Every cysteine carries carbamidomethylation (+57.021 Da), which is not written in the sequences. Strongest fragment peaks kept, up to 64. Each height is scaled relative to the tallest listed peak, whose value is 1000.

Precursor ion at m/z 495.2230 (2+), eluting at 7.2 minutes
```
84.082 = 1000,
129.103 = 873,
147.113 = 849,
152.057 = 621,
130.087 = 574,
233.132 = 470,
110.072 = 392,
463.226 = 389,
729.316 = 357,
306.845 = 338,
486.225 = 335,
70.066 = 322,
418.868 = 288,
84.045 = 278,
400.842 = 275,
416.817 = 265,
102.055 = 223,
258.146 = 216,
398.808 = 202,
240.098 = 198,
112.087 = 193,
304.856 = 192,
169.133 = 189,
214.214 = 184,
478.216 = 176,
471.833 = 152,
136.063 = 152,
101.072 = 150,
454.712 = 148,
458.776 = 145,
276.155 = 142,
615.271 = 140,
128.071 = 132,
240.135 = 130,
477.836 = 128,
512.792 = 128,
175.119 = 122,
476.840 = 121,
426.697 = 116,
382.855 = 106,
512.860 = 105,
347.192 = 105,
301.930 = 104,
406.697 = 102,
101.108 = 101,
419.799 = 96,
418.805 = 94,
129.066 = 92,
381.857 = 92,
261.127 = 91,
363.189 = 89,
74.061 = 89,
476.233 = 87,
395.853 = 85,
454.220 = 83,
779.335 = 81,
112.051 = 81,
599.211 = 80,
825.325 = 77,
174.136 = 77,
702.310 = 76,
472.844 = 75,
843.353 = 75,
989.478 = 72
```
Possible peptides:
* M[+15.9949]INHDSEK, probability 99%
Modified residues: oxidation on M1; Calculated mass: 988.4284 Da; Explained intensity: 48%; Cleavages seen: 6 of 7; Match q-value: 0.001; Protein match: Cullin-2 (CUL2, Q13617); Protein positions: 622-629; Species: Homo sapiens; Neutral mass: 988.431 Da
Identified fragments: E-H2O immonium 84.045 | K-NH3 immonium 84.082 | K immonium 101.108 | E immonium 102.055 | H immonium 110.072 | y1-H2O+ 129.103 | y1-NH3+ 130.087 | y1+ 147.113 | a2+ 233.132 | y2-H2O+ 258.146 | b2+ 261.127 | y2+ 276.155 | y3+ 363.189 | prec-CH4SO++ 463.226 | y4+ 478.216 | y5+ 615.271 | y6+ 729.316 | b7-CH4SO+ 779.335 | b7-H2O+ 825.325

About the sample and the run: Taxonomy: Homo sapiens. Recorded for this sample: time: 3 h; method: label-free. Peptides were generated by digestion with trypsin. Peptide fragmentation: HCD.